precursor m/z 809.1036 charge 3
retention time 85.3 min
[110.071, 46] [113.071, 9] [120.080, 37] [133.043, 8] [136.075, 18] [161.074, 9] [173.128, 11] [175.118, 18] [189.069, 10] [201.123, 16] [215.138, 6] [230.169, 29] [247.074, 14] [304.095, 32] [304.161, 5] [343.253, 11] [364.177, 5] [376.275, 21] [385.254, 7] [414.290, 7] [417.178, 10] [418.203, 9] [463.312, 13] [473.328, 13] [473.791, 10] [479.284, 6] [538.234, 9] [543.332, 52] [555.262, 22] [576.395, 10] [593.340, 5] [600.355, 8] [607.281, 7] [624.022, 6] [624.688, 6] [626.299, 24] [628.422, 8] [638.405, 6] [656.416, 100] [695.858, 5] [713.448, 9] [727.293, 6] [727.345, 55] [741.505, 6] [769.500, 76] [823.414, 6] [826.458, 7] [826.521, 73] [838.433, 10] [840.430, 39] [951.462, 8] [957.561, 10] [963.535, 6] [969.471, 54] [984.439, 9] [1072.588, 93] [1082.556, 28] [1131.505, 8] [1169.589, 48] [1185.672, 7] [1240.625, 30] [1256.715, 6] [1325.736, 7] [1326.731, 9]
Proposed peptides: {"(tmt)-IAELLGMDLASLEITAHNER": "firm"}
Modifications: a TMT 6/10/11-plex tag on the N-terminus; Elemental formula: C102[13C]4H178N27[15N]O34S; Calculated monoisotopic mass: 2424.2886 Da; Backbone bonds with an ion: 19 of 19; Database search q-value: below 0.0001
What each peak is:
[110.071, 46](H immonium) [113.071, 9](n/a) [120.080, 37](n/a) [133.043, 8](n/a) [136.075, 18](n/a) [161.074, 9](internal GM-CO) [173.128, 11](internal SL-CO) [175.118, 18](y1+) [189.069, 10](internal GM) [201.123, 16](internal SL) [215.138, 6](internal IT) [230.169, 29](cleaved tag) [247.074, 14](internal MD) [304.095, 32](internal GMD) [304.161, 5](y2+) [343.253, 11](b1+) [364.177, 5](y6++) [376.275, 21](n/a) [385.254, 7](n/a) [414.290, 7](b2+) [417.178, 10](internal LGMD) [418.203, 9](y3+) [463.312, 13](n/a) [473.328, 13](n/a) [473.791, 10](n/a) [479.284, 6](n/a) [538.234, 9](y4-NH3+) [543.332, 52](b3+) [555.262, 22](y4+) [576.395, 10](n/a) [593.340, 5](n/a) [600.355, 8](n/a) [607.281, 7](n/a) [624.022, 6](n/a) [624.688, 6](n/a) [626.299, 24](y5+) [628.422, 8](a4+) [638.405, 6](b4-H2O+) [656.416, 100](b4+) [695.858, 5](n/a) [713.448, 9](n/a) [727.293, 6](n/a) [727.345, 55](y6+) [741.505, 6](a5+) [769.500, 76](b5+) [823.414, 6](n/a) [826.458, 7](n/a) [826.521, 73](b6+) [838.433, 10](n/a) [840.430, 39](y7+) [951.462, 8](y8-H2O+) [957.561, 10](b7+) [963.535, 6](n/a) [969.471, 54](y8+) [984.439, 9](n/a) [1072.588, 93](b8+) [1082.556, 28](y9+) [1131.505, 8](n/a) [1169.589, 48](y10+) [1185.672, 7](b9+) [1240.625, 30](y11+) [1256.715, 6](b10+) [1325.736, 7](b11-H2O+) [1326.731, 9](b11-H2O+ iso1)

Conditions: Sampled organism(s): Mus musculus. Proteolytic enzyme: trypsin. Instrument used: Orbitrap Exploris 240. Fragmentation used: HCD.